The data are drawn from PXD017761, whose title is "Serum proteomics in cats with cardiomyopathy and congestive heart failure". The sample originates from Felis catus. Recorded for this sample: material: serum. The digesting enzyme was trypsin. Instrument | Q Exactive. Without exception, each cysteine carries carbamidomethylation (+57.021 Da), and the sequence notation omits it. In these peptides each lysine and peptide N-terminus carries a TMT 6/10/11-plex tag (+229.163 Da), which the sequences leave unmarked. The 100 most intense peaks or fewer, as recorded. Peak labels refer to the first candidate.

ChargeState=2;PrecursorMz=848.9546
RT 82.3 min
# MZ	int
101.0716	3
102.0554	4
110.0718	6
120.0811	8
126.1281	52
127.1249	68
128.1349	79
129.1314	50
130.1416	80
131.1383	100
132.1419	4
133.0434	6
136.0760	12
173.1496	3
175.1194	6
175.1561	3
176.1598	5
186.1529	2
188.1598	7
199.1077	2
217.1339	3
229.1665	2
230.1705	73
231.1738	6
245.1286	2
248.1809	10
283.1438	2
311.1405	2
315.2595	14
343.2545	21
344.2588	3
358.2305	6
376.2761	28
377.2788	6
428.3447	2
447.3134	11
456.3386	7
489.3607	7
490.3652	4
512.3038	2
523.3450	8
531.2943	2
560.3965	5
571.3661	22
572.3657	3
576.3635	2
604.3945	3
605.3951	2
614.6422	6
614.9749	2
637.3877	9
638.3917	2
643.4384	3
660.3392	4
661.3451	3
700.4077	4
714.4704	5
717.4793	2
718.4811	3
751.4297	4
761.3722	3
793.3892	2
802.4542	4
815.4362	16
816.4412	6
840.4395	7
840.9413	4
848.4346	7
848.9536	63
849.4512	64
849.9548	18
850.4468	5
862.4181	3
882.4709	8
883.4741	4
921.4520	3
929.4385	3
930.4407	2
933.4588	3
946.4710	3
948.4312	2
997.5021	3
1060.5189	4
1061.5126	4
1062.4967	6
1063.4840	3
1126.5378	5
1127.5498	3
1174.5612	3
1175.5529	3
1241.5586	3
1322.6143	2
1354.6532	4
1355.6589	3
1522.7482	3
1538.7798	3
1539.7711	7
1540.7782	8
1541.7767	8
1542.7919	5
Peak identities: 376.2761 [y1 +K]; 523.3450 [y2 +F]; 637.3877 [y3 +N]; 751.4297 [y4 +N]; 882.4709 [y5 +M]; 997.5021 [y6 +D]; 1126.5378 [y7 +E]; 1241.5586 [y8 +D]; 1354.6532 [y9 +L]; 343.2545 [b1 +L]; 456.3386 [b2 +L]; 571.3661 [b3 +D]; 700.4077 [b4 +E]; 815.4362 [b5 +D]; 946.4710 [b6 +M]; 1060.5189 [b7 +N]; 1174.5612 [b8 +N]; 315.2595 [a1]; 428.3447 [a2]; 840.4395 [precursor-NH3++]; 848.9536 [precursor++]; 102.0554 [imm. E]; 120.0811 [imm. F]; 230.1705 [whole tag]; 126.1281 [reporter]; 127.1249 [reporter]; 128.1349 [reporter]; 129.1314 [reporter]; 130.1416 [reporter]; 131.1383 [reporter]; 132.1419 [reporter 13C]; 231.1738 [whole tag 13C]; 344.2588 [b1 13C]; 377.2788 [y1 13C]; 572.3657 [b3 13C]; 638.3917 [y3 13C]; 816.4412 [b5 13C]; 840.9413 [precursor-NH3++ 13C]; 849.4512 [precursor++ 13C]; 849.9548 [precursor++ 13C2]; 883.4741 [y5 13C]; 1127.5498 [y7 13C]; 1355.6589 [y9 13C]
Candidate sequences:
* LLDEDMNNFK, probability 0.99
PTMs: only the fixed ones
Calculated mass: 1695.8908 Da
Mass error: +2.3 ppm
Explained intensity: 79%
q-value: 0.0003
Protein match: Inter-alpha-trypsin inhibitor heavy chain H3 (ITIH3, A0ABI8ADJ3)
Position in protein: 500-509
Organism: Felis catus
Residues the ladder does not order: none